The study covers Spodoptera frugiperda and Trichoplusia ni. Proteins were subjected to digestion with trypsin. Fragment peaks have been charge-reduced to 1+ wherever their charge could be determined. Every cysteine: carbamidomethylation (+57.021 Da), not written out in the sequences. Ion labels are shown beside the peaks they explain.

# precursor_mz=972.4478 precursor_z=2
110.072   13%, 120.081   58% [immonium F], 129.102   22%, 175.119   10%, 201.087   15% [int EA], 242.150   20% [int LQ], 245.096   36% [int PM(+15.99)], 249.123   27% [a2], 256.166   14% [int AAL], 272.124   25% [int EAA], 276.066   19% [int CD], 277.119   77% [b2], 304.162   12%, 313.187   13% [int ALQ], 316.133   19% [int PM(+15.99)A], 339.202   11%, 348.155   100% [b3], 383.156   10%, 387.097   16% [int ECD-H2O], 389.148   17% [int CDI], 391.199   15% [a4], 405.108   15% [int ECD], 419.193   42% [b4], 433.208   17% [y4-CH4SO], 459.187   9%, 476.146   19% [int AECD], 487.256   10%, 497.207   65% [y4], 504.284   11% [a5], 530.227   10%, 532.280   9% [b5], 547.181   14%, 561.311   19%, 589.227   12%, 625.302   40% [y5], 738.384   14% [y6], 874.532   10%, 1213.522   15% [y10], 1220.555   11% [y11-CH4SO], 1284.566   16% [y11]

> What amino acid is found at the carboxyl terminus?
It is tyrosine (Y).

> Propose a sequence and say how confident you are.
FEAALQAAECDIKPM(+15.99)AY
Probability: 0.95

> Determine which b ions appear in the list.
b2, b3, b4 and b5.

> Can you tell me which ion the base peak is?
The peak at m/z 348.155 comes from b3, that is, the first 3 residues (FEA), charge 1+.

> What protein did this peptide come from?
Protein sly1 homolog (LOC118282112, A0A2H1W8W1, Spodoptera frugiperda), residues 461 to 477.

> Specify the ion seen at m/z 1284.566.
The ion at m/z 1284.566 is y11, corresponding to the last 11 residues (AAECDIKPMAY), charge 1+.